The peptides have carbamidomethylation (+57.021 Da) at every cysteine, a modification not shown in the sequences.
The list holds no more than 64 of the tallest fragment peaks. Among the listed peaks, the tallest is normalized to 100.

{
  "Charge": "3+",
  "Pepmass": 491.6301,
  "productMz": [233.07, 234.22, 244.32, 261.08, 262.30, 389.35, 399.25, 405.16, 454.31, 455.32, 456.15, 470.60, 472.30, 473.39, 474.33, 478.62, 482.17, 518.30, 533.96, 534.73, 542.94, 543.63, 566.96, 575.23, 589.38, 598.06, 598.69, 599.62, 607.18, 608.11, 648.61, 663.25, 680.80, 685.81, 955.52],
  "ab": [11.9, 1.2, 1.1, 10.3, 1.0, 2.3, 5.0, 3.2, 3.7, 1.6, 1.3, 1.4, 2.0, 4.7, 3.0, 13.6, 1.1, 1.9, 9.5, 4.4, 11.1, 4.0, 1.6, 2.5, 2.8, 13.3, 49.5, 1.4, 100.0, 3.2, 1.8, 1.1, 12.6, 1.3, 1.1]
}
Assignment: LFQEPLM(ox)LKIPK, secure
Molecular formula: C70H117N15O17S | Error: +14.4 ppm | Explained intensity: 83% | Cleavages seen: 5 of 11 | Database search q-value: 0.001 | Protein match: Procathepsin L (Ctsl, P06797) | Position in protein: 105-116 | Taxon: Mus musculus | Residues the ladder does not order: P5-M7, L8-K12
Fragment ions: {"a2": 233.07, "b2": 261.08, "b3": 389.35, "y10 3+": 405.16, "y11 3+": 454.31, "y8 2+": 478.62, "y9-H2O 2+": 533.96, "y9 2+": 542.94, "y10-H2O 2+": 598.06, "y5": 598.69, "y5 iso1": 599.62, "y10 2+": 607.18, "y11 2+": 680.80}

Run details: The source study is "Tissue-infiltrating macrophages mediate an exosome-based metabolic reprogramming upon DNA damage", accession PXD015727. The sample analysed here came from Mus musculus. Experimental condition: run type: fraction series; material: bone marrow-derived macrophage conditioned medium; medium: serum-free medium; time: 24 hours culture; extract: SDS-PAGE gel slices, in-gel trypsin digest. Peptides were produced with trypsin as the protease. Spectra from LTQ Orbitrap. Expect fragment mass errors of up to 0.5 m/z.